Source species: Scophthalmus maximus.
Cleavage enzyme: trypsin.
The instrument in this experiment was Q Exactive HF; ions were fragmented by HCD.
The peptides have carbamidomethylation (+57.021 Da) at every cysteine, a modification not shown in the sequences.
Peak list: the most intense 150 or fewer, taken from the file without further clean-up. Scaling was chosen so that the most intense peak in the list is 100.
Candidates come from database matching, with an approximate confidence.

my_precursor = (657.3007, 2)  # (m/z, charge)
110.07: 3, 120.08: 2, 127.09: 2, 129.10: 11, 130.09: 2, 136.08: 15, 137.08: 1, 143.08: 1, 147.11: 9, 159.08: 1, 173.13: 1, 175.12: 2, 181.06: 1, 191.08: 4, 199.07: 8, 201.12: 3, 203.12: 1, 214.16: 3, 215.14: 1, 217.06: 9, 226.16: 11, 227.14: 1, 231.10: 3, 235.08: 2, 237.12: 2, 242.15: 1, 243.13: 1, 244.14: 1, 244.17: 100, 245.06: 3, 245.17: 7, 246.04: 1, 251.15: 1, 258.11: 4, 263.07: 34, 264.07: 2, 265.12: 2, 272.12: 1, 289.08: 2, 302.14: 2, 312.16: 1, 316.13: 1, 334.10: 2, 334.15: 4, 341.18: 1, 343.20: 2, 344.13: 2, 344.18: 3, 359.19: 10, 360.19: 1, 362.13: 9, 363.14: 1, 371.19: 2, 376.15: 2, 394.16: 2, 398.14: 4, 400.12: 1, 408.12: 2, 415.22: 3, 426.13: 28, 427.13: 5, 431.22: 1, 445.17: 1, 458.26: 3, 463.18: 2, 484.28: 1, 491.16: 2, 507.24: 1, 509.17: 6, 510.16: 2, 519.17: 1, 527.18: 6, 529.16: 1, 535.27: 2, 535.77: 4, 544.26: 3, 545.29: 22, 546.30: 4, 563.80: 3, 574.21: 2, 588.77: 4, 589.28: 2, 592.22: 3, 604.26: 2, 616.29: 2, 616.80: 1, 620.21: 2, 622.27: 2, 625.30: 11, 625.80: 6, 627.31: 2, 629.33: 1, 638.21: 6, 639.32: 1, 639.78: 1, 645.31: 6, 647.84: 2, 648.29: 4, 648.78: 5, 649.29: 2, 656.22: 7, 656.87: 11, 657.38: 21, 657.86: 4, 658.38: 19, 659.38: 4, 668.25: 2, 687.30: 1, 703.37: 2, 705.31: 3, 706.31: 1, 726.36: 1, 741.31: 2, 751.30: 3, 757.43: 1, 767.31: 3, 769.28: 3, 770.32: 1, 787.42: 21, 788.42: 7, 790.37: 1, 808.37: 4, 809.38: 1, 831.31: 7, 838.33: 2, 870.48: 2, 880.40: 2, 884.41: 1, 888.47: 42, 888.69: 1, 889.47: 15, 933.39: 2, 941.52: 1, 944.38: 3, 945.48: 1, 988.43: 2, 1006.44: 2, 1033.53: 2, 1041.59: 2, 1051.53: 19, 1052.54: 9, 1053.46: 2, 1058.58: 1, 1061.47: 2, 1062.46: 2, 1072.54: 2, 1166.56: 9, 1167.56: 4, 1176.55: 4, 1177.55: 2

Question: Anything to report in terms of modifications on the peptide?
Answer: Yep: oxidation on M1.

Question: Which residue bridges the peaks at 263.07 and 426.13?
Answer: Subtraction gives 163.06, which matches the residue mass of tyrosine (Y) (163.06).

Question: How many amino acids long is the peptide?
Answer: 11 residues in total.

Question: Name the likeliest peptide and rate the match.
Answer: M(+15.99)DYTEISVDPK, almost certain, 99%

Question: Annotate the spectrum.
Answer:
- 129.10: y(1)-H2O
- 130.09: y(1)-NH3
- 136.08: imm Y
- 137.08: imm Y iso1
- 147.11: y(1)
- 173.13: internal IS-CO
- 199.07: b(2)-CH4SO
- 201.12: internal IS
- 215.14: internal EI-CO
- 226.16: y(2)-H2O
- 227.14: y(2)-NH3
- 235.08: a(2)
- 237.12: internal YT-CO
- 243.13: internal EI
- 244.17: y(2)
- 245.06: b(2)-H2O
- 245.17: y(2) iso1
- 263.07: b(2)
- 264.07: b(2) iso1
- 265.12: internal YT
- 302.14: internal SVD
- 312.16: internal VDP
- 341.18: y(3)-H2O
- 344.18: internal TEI
- 359.19: y(3)
- 360.19: y(3) iso1
- 362.13: b(3)-CH4SO
- 363.14: b(3)-CH4SO iso1
- 376.15: internal YTE-H2O
- 394.16: internal YTE
- 398.14: a(3)
- 408.12: b(3)-H2O
- 415.22: internal ISVD
- 426.13: b(3)
- 427.13: b(3) iso1
- 458.26: y(4)
- 463.18: b(4)-CH4SO
- 507.24: internal YTEI
- 509.17: b(4)-H2O
- 527.18: b(4)
- 545.29: y(5)
- 546.30: y(5) iso1
- 625.30: p-CH4SO(2+)
- 625.80: p-CH4SO(2+) iso1
- 638.21: b(5)-H2O
- 648.29: p-H2O(2+)
- 705.31: b(6)-CH4SO
- 706.31: b(6)-CH4SO iso1
- 751.30: b(6)-H2O
- 787.42: y(7)
- 788.42: y(7) iso1
- 838.33: b(7)-H2O
- 888.47: y(8)
- 889.47: y(8) iso1
- 1006.44: b(9)-CH4SO
- 1033.53: y(9)-H2O
- 1051.53: y(9)
- 1052.54: y(9) iso1
- 1166.56: y(10)
- 1167.56: y(10) iso1

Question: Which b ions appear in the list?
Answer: b2, b3 and b4.